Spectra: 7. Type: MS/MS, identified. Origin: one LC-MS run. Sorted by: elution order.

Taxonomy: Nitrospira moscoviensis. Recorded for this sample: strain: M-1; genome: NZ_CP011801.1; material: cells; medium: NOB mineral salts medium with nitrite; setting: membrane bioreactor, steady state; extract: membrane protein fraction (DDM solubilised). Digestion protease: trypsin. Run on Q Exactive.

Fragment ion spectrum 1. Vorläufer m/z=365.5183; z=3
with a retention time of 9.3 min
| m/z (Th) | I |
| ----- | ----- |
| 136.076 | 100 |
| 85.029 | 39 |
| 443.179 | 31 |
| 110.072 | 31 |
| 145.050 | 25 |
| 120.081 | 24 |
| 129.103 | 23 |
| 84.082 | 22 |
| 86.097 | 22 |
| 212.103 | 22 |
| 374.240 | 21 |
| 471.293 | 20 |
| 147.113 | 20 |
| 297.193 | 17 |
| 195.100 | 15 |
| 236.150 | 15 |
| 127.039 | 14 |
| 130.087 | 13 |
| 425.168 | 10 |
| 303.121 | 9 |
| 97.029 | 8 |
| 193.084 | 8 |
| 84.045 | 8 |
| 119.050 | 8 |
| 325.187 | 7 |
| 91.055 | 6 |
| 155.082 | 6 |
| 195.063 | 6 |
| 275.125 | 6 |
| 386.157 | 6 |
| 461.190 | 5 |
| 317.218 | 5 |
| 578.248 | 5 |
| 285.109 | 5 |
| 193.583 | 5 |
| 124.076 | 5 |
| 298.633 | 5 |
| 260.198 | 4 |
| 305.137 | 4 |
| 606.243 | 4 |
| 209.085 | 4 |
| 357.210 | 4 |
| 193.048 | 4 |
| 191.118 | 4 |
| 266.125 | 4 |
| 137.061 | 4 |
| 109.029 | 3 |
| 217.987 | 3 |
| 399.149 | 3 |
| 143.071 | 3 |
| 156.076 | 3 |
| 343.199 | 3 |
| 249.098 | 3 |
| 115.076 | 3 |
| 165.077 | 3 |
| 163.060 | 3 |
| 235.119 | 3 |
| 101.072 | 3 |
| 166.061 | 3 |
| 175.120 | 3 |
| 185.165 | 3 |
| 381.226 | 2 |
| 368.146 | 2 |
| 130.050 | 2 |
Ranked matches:
- (+27.99)-HHTGYPGGLK	highly likely
Explained intensity: 60% | Precursor neutral mass: 1093.533 Da
Peak annotations: immonium K-NH3 84.082, immonium L/I 86.097, immonium H 110.072, y1-H2O 129.103, y1-NH3 130.087, immonium Y 136.076, y1 147.113, int PG 155.082, b1 166.061, b3-H2O^2 193.583, int PGG 212.103, y5^2 236.150, y2 260.198, a2 275.125, b2-H2O 285.109, b2 303.121, y3 317.218, int PGGL 325.187, y4-NH3 357.210, y4 374.240, b3-H2O 386.157, b4-H2O 443.179, b4 461.190, y5 471.293, b5-H2O 606.243

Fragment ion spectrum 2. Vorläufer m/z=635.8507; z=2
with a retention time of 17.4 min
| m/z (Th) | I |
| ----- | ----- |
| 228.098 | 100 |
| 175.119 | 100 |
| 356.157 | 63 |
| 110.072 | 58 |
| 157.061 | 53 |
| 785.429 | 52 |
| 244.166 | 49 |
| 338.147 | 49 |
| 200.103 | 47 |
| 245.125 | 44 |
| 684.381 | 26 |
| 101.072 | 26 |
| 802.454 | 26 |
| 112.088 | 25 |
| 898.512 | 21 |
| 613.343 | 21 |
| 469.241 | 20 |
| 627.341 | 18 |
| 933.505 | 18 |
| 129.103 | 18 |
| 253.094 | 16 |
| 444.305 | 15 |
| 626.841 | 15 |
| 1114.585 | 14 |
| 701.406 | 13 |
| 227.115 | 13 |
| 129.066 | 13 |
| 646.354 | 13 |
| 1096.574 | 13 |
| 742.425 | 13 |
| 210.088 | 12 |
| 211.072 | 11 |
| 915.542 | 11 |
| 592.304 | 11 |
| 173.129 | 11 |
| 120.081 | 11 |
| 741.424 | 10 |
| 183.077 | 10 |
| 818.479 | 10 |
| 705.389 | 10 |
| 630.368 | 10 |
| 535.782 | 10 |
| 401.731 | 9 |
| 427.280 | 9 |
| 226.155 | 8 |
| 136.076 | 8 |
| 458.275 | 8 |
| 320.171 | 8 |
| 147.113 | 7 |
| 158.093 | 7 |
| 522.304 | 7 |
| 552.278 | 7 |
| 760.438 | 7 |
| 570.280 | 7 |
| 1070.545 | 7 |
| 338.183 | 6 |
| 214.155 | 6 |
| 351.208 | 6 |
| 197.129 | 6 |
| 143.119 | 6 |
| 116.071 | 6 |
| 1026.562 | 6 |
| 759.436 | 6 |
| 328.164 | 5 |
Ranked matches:
- (+27.99)-QAQITAGELRR	highly likely
Explained intensity: 66% | Precursor neutral mass: 1269.687 Da
Peak annotations: immonium Q 101.072, immonium R-NH3 112.088, a1 129.066, b1 157.061, y1-NH3 158.093, y1 175.119, a2 200.103, b2-H2O 210.088, b2-NH3 211.072, b2 228.098, a3 328.164, b3-H2O 338.147, y6^2 351.208, b3 356.157, y7^2 401.731, y3-NH3 427.280, y3 444.305, y8^2 458.275, b4 469.241, y9^2 522.304, b5-H2O 552.278, y5-NH3 613.343, p-H2O^2 626.841, p-H2O^2 isotope 627.341, y5 630.368, y6-NH3 684.381, y6 701.406, y7-NH3 785.429, y7 802.454, y8-NH3 898.512, y8 915.542, y9-NH3 1026.562, b10 1096.574

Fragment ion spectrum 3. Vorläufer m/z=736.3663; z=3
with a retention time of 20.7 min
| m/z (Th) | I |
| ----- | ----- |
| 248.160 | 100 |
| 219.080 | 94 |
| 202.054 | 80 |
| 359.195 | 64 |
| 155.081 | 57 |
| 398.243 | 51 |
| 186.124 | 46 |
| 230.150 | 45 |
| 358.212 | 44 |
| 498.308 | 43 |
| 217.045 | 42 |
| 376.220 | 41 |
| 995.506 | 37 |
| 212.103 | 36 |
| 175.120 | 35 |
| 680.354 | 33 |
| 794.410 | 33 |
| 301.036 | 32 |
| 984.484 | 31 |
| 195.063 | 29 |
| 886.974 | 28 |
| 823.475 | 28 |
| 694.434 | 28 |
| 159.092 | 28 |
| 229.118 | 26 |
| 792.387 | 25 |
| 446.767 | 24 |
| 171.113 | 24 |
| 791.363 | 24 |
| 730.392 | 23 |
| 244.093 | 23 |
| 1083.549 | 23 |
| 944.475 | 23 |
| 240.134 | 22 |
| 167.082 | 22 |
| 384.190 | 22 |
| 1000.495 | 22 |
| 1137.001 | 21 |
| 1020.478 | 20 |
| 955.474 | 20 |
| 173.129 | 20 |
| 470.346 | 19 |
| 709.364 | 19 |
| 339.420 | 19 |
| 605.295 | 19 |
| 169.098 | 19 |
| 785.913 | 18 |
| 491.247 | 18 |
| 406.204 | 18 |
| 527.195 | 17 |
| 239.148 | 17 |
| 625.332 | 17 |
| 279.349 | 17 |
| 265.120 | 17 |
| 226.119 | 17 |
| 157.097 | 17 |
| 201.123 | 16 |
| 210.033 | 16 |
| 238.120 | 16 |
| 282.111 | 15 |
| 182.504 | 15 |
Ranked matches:
- AM(+15.99)TN(+0.98)GKEVGLRLEWNDQTK	highly likely
Explained intensity: 37% | Precursor neutral mass: 2206.077 Da
Peak annotations: b2-CH4SO 155.081, immonium W 159.092, b2 219.080, y2-H2O 230.150, y2 248.160, y3-H2O 358.212, y3-NH3 359.195, y3 376.220, y4 491.247, y5 605.295, y11^2 680.354, y6 791.363, y13^2 794.410, y15^2 886.974, y16^2 944.475, b10-H2O 1000.495

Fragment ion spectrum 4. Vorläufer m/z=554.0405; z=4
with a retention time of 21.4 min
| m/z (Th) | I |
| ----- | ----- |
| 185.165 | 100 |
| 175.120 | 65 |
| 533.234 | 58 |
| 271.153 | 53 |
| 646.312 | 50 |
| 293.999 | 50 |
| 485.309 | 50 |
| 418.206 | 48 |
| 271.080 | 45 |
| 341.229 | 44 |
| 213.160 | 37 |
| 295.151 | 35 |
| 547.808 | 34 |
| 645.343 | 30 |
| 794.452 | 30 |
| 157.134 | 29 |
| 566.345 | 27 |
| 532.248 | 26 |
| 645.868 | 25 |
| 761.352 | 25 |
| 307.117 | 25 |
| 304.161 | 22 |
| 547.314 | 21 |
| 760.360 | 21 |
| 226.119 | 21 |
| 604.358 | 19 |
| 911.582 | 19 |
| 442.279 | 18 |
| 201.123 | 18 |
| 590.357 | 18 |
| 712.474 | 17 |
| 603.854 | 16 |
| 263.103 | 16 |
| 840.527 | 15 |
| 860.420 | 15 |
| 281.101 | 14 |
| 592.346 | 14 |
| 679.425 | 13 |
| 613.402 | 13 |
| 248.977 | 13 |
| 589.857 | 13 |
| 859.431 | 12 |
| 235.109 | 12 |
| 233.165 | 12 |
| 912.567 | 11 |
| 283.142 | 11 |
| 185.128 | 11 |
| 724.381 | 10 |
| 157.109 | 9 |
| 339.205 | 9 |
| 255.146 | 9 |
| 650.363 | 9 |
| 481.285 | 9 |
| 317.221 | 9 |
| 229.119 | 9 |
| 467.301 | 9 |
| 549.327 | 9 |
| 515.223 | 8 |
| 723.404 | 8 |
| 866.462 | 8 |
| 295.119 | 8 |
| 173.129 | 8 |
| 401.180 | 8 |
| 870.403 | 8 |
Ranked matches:
- ALRPQIDKGNIM(+15.99)VDLN(+0.98)NER	highly likely
Explained intensity: 37% | Precursor neutral mass: 2212.133 Da
Peak annotations: y1-H2O 157.109, a2 157.134, y1 175.120, b2 185.128, y2 304.161, int PQI 339.205, b3 341.229, y3-NH3 401.180, y3 418.206, b9-H2O^2 481.285, y4-H2O 515.223, y4 533.234, b10^2 547.314, b5 566.345, b11^2 603.854, b11^2 isotope 604.358, y5 646.312, b6 679.425, y6 761.352, b7 794.452, y7 860.420

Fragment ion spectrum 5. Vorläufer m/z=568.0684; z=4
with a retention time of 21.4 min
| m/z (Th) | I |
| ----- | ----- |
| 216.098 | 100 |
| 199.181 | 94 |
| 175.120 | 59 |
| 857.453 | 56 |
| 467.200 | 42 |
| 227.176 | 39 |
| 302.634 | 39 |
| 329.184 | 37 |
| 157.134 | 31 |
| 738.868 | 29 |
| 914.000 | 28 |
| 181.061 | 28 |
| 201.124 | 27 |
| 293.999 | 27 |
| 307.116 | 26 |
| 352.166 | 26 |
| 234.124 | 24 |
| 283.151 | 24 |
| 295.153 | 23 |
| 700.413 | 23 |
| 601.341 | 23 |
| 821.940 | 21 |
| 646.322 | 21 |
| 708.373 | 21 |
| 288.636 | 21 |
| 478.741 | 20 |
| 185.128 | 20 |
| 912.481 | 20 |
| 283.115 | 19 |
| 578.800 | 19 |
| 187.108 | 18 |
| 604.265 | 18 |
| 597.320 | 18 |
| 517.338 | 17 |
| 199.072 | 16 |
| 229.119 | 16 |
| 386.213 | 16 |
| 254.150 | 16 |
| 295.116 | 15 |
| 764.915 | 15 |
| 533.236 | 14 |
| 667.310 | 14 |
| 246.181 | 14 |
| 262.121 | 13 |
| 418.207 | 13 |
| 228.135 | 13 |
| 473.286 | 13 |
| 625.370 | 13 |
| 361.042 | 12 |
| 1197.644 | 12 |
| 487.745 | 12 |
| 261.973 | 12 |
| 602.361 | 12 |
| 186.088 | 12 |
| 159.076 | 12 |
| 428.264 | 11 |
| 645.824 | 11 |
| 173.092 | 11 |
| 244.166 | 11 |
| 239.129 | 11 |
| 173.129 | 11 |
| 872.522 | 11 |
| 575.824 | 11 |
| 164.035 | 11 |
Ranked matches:
- SQLIIANLSGRGDKDVQQVAR picked at isotope +1	almost certain
Explained intensity: 29% | Precursor neutral mass: 2268.244 Da (M+1 peak)
Peak annotations: y1 175.120, b2-NH3 199.072, b2 216.098, b3 329.184, y4 473.286, y5 601.341, y6 700.413, y13^2 708.373, y14^2 764.915, y15^2 821.940, y16^2 857.453, y17^2 914.000

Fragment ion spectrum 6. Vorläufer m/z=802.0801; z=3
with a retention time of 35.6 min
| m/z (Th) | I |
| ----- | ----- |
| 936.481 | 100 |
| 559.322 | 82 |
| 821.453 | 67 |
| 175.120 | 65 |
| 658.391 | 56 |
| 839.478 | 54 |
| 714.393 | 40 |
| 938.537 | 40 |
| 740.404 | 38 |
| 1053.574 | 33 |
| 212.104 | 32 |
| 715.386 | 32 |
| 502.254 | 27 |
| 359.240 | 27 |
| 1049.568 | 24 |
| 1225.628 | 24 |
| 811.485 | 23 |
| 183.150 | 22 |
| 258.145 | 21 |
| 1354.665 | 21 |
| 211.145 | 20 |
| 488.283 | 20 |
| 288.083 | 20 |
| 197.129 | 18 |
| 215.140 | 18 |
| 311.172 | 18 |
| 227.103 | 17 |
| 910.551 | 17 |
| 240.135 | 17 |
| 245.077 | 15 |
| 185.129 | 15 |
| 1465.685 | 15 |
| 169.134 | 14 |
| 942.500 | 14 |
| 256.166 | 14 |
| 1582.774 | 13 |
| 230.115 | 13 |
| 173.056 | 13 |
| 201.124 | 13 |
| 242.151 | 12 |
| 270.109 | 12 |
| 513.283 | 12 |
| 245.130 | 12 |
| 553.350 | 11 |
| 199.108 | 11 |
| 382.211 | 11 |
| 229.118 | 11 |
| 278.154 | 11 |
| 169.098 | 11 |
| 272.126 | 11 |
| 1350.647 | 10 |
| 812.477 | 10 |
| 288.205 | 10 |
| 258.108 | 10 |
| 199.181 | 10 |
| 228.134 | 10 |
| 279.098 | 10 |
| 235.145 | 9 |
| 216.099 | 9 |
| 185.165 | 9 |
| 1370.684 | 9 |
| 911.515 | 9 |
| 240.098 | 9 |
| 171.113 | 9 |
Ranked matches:
- AAVDRLNVVDGDELDYVAEAIR picked at isotope +1	almost certain
Explained intensity: 64% | Precursor neutral mass: 2403.218 Da (M+1 peak)
Peak annotations: int AV 171.113, int DG 173.056, y1 175.120, int AI 185.129, int LD-CO 201.124, int LN 228.134, int LD 229.118, b3 242.151, int DE 245.077, int VDG 272.126, int DY 279.098, int DGD 288.083, y2 288.205, y3 359.240, y4 488.283, b5 513.283, y5 559.322, y6 658.391, b7 740.404, a8 811.485, y7 821.453, b8 839.478, a9 910.551, y8 936.481, b9 938.537, y9 1049.568, b10 1053.574, b12 1225.628, y12 1350.647, b13 1354.665, y13 1465.685, b15 1582.774

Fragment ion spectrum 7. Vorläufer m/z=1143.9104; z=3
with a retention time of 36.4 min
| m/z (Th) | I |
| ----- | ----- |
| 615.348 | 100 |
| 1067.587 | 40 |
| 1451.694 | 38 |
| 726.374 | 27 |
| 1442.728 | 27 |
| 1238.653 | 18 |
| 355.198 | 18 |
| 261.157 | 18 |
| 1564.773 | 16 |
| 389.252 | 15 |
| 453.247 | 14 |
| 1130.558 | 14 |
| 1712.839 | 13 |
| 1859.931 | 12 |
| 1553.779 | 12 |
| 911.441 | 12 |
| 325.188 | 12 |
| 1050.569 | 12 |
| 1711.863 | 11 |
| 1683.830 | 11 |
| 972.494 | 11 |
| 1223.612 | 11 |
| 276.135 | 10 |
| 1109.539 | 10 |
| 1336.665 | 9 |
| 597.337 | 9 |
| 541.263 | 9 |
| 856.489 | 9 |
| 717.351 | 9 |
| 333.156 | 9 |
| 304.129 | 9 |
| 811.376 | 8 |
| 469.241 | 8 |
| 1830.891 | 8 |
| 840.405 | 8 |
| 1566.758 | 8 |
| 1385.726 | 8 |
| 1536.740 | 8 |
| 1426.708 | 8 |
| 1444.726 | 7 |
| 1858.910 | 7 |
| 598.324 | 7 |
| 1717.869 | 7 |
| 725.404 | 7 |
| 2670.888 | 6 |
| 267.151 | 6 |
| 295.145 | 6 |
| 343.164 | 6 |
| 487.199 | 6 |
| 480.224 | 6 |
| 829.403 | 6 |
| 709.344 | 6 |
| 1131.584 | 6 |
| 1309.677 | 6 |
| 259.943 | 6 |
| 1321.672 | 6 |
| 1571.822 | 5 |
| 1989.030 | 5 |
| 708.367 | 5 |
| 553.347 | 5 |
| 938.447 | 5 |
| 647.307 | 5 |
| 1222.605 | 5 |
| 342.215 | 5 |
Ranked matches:
- ASYGTGFRAPTLNDLFFQGFGNPNLQPEKNK picked at isotope +1	almost certain
Explained intensity: 73% | Precursor neutral mass: 3428.709 Da (M+1 peak)
Peak annotations: y2 261.157, int FF-CO 267.151, int FQ 276.135, int FF 295.145, b3-H2O 304.129, int PNL 325.188, int FQG 333.156, int LND 343.164, int PEK 355.198, y3 389.252, int PNLQ 453.247, int PEKN 469.241, int FFQG 480.224, int PTLND 541.263, y5-H2O 597.337, y5-NH3 598.324, y5 615.348, b14-H2O^2 717.351, y6-H2O 725.404, y6-NH3 726.374, b8 840.405, y7 856.489, b9 911.441, y9-NH3 1050.569, y9 1067.587, b11 1109.539, y11 1238.653, b13 1336.665, y12 1385.726, y13 1442.728, b14 1451.694, y14-NH3 1553.779, b15 1564.773, b16 1711.863, y15 1717.869, b17 1858.910